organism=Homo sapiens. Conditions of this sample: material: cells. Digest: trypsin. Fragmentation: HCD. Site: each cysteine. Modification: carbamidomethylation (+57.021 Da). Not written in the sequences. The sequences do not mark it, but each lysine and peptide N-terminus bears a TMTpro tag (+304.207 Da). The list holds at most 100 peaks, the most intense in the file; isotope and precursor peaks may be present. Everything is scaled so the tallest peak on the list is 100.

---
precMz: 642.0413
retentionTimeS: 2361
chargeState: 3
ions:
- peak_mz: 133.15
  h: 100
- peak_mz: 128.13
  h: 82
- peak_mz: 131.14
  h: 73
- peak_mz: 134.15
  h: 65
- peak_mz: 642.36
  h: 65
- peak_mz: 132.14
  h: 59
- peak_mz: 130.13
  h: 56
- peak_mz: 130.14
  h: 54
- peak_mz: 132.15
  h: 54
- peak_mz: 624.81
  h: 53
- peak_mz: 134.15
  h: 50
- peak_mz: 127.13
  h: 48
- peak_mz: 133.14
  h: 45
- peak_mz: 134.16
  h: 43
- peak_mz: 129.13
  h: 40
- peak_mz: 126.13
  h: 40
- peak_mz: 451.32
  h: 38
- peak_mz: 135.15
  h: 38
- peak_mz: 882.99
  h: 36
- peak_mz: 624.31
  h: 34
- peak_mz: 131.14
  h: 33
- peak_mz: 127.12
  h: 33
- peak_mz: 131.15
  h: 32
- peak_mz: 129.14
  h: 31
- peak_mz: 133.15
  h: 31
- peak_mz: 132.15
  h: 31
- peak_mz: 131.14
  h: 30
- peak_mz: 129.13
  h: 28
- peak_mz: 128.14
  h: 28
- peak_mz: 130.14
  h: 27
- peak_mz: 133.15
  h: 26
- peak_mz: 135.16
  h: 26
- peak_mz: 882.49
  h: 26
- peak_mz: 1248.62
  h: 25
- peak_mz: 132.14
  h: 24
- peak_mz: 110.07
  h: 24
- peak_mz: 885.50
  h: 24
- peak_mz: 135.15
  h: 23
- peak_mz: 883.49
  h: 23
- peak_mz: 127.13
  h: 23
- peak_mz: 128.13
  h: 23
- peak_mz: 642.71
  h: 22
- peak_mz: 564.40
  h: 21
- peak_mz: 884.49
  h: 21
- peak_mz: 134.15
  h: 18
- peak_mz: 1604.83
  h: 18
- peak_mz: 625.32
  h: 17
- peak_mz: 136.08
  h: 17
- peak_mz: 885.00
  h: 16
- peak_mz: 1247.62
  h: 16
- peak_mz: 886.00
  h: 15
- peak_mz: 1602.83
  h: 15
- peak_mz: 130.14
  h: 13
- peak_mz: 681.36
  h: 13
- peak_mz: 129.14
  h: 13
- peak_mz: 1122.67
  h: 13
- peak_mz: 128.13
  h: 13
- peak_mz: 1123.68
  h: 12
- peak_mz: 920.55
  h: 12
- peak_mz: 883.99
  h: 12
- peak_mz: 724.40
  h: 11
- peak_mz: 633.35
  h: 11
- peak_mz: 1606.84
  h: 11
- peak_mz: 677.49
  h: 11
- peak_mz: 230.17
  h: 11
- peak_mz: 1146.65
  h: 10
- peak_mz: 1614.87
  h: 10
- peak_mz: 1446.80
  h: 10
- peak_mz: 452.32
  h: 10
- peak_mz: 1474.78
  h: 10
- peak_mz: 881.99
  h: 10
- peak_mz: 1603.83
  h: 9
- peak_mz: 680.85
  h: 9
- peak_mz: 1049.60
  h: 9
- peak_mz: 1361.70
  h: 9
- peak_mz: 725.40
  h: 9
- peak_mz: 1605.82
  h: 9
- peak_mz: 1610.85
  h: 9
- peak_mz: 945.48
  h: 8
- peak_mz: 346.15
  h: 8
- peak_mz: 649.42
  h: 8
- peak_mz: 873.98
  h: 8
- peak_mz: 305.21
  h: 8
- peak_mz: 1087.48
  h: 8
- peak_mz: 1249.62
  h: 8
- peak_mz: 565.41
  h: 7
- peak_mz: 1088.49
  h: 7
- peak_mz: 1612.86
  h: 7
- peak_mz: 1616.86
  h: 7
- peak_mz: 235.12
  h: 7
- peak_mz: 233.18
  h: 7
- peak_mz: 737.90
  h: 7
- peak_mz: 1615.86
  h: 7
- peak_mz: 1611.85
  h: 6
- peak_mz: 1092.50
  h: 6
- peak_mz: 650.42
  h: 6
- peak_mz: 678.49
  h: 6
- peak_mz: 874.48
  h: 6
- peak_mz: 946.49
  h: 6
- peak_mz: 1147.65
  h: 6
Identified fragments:
* 451.32 = y1
* 564.40 = y2
* 677.49 = y3
* 1247.62 = b8
* 624.31 = b8++
* 680.85 = b9++
* 305.21 = intact tag
* 126.13 = tag reporter
* 127.12 = tag reporter
* 127.13 = tag reporter
* 127.13 = tag reporter
* 128.13 = tag reporter
* 128.13 = tag reporter
* 128.13 = tag reporter
* 128.14 = tag reporter
* 129.13 = tag reporter
* 129.13 = tag reporter
* 129.14 = tag reporter
* 129.14 = tag reporter
* 130.13 = tag reporter
* 130.14 = tag reporter
* 130.14 = tag reporter
* 130.14 = tag reporter
* 131.14 = tag reporter
* 131.14 = tag reporter
* 131.14 = tag reporter
* 131.15 = tag reporter
* 132.14 = tag reporter
* 132.14 = tag reporter
* 132.15 = tag reporter
* 132.15 = tag reporter
* 133.14 = tag reporter
* 133.15 = tag reporter
* 133.15 = tag reporter
* 133.15 = tag reporter
* 134.15 = tag reporter
* 134.15 = tag reporter
* 134.15 = tag reporter
* 134.16 = tag reporter
* 135.15 = tag reporter
* 135.15 = tag reporter
* 135.16 = tag reporter
* 452.32 = y1 isotope
* 565.41 = y2 isotope
* 678.49 = y3 isotope
* 681.36 = b9++ isotope
Candidates, best first:
1. ERLEGENDLLK: very high, 99%
Formula: C71[13C]14H144N18[15N]4O27; Theoretical neutral mass: 1923.0922 Da; Matched intensity: 67%; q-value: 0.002; Species: Homo sapiens; Residues the ladder does not order: E1-D8